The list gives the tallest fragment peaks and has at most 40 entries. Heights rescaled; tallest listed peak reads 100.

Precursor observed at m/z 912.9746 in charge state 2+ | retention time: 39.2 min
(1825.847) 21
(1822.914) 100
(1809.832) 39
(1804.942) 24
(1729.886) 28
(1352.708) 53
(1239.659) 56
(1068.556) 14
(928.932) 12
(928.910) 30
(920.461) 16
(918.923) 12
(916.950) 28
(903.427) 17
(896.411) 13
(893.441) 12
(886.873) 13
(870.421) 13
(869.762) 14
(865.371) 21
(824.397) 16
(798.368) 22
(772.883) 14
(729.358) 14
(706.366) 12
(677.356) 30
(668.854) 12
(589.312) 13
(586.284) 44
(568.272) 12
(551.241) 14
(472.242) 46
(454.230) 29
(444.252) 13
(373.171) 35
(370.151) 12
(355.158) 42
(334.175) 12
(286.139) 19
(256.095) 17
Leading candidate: DASVVNPN[Deamidated]LPTGEIEIR
Estimated confidence: 0.85
Modified residues: deamidation on N8
Elemental formula: C78H129N21O29
Precursor error: +4.5 ppm
Matched intensity: 36%
Cleavages seen: 4 of 16
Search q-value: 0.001
Protein match: Aspartate--tRNA(Asp/Asn) ligase (aspS, Q9A734)
Species: Caulobacter vibrioides
Neutral mass: 1823.935 Da
Fragment annotation:
256.095 → b3-H2O
355.158 → b4-H2O
373.171 → b4
454.230 → b5-H2O
472.242 → b5
568.272 → b6-H2O
586.284 → b6
677.356 → y12(2+)
798.368 → b8
893.441 → b9-H2O
1239.659 → y11

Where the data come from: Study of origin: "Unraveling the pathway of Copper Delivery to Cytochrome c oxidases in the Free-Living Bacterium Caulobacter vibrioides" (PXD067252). Material from Caulobacter vibrioides NA1000 was analysed. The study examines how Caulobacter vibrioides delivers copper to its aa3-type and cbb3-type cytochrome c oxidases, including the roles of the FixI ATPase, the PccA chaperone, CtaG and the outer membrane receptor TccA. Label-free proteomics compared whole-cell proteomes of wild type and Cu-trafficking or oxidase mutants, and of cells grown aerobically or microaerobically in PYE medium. For digestion, trypsin was used. The instrument in this experiment was timsTOF Pro.